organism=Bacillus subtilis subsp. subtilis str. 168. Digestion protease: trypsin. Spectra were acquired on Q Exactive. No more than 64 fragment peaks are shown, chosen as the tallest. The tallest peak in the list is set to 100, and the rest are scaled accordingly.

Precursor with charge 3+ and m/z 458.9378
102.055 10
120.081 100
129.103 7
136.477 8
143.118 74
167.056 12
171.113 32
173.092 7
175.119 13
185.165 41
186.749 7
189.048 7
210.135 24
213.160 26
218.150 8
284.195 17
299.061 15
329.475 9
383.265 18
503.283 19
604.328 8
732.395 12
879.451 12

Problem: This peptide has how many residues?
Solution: It contains 14 residues.

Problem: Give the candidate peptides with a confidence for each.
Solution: AVIVIFGATGDLAK
Estimated probability: 99%

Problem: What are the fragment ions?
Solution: 120.081 is imm(F), 129.103 is y1-18, 143.118 is a2, 171.113 is b2, 173.092 is AT internal, 185.165 is VI-28 internal, 213.160 is VI internal, 218.150 is y2, 284.195 is b3, 383.265 is b4, 503.283 is y5, 604.328 is y6, 732.395 is y8, 879.451 is y9

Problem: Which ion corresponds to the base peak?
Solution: It is imm(F) at m/z 120.081: the immonium ion of phenylalanine.

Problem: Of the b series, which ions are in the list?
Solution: b2, b3 and b4.

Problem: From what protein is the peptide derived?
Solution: Glucose-6-phosphate 1-dehydrogenase (zwf, P54547), residues 9 to 22.